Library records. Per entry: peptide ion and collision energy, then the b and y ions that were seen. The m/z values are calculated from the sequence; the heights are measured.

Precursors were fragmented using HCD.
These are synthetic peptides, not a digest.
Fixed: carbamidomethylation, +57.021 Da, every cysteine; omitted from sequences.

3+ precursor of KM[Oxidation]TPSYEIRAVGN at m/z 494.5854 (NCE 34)
133.061 100 y1
190.082 55 y2
276.138 19 b2
289.151 3 y3
377.185 37 b3
474.238 3 b4
516.289 40 y5
553.285 6 y10++
561.270 50 b5
561.784 22 b9++
597.303 34 b10++
629.373 79 y6
646.837 22 b11++
675.348 12 b12++
724.333 24 b6
758.416 55 y7
853.376 13 b7
921.479 11 y8

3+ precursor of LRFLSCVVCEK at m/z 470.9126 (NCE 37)
147.113 20 y1
268.131 3 y4++
270.192 31 b2
276.155 30 y2
309.192 6 b5++
317.665 1 y5++
389.207 1 b6++
417.261 34 b3
436.186 99 y3
530.345 39 b4
535.254 100 y4
617.377 36 b5
634.323 30 y5
777.408 28 b6
794.354 9 y6
876.476 5 b7
881.386 2 y7

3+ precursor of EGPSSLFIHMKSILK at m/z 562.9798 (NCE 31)
147.113 35 y1
187.071 5 b2
187.144 3 y3++
260.197 17 y2
284.124 2 b3
360.228 1 y6++
373.281 2 y3
428.757 36 y7++
460.313 9 y4
485.299 23 y8++
558.834 63 y9++
588.408 9 y5
615.376 76 y10++
658.892 100 y11++
702.408 90 y12++
719.448 19 y6
750.934 24 y13++
770.913 3 b14++
779.445 8 y14++
856.507 22 y7
969.591 9 y8
1116.660 5 y9
1227.619 2 b11

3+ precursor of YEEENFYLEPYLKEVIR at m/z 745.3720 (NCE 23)
175.119 1 y1
293.113 47 b2
322.708 1 y5++
379.250 1 y6++
422.156 10 b3
460.782 1 y7++
509.308 21 y8++
516.314 2 y4
551.198 6 b4
573.830 10 y9++
630.372 14 y10++
644.409 1 y5
665.241 4 b5
711.903 37 y11++
785.437 19 y12++
812.310 5 b6
842.459 27 y13++
906.980 25 y14++
920.556 1 y7
971.501 100 y15++
975.373 2 b7
1017.609 6 y8
1036.023 16 y16++
1088.457 1 b8
1146.652 2 y9
1217.500 2 b9
1259.736 1 y10